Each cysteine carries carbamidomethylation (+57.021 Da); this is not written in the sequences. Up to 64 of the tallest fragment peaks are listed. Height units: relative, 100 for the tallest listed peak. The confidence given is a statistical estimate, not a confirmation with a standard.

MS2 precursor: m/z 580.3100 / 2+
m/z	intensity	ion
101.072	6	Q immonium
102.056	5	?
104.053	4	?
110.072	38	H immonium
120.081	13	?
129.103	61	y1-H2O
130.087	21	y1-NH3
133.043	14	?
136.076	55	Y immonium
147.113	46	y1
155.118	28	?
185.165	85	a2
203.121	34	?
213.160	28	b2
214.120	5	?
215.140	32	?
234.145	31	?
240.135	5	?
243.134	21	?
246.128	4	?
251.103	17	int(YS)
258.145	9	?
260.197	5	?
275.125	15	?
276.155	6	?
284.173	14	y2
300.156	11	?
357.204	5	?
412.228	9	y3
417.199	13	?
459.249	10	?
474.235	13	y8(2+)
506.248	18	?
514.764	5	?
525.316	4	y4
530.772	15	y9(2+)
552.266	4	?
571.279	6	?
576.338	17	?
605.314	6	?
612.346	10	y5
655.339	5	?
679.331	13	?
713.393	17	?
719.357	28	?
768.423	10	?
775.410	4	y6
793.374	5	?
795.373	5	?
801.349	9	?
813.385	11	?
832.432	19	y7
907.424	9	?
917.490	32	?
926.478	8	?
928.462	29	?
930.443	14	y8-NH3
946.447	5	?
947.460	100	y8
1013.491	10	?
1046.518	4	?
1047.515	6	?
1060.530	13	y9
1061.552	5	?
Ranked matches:
- VLN(deam)GYSLQHK: 99%
Molecular formula: C52H82N14O16 | Calculated mass: 1158.6033 Da | Backbone bonds with an ion: 9 of 9 | Measured neutral mass: 1158.605 Da | Residues the ladder does not order: none

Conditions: The sample material stems from Homo sapiens. Protein cleavage by trypsin. Fragmentation = HCD.